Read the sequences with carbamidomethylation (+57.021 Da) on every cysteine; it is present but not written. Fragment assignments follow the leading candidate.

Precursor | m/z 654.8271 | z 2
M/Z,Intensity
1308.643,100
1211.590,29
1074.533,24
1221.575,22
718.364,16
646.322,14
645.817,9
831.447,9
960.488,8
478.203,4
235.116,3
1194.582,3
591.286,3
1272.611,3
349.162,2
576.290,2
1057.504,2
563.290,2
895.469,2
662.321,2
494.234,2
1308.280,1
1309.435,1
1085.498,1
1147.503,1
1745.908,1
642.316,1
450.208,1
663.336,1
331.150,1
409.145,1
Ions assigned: b2 = 235.116, b3-H2O = 331.150, b3 = 349.162, a4 = 450.208, b4 = 478.203, internal-HNEI = 494.234, a5 = 563.290, y4 = 576.290, b5 = 591.286, precursor-H2O 2+ = 645.817, precursor-H2O 2+ isotope = 646.322, b6 = 662.321, y6 = 718.364, y7 = 831.447, y8 = 960.488, y9-NH3 = 1057.504, y9 = 1074.533, y10 = 1211.590, precursor = 1308.643
Possible sequences:
1. PHNEIAAQICR, probability 0.99
Share of listed intensity explained: 86%
Bond coverage: 7 of 10
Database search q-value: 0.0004
Neutral mass: 1307.640 Da
Peptide ends: one end was not made by the enzyme

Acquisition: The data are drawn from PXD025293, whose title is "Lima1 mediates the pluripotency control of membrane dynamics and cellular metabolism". The material is from Mus musculus. The peptides come from proteins digested with trypsin. The measurements were made on timsTOF Pro. These are deconvoluted peaks, so an ion of higher charge, the precursor included, can appear at its 1+ m/z.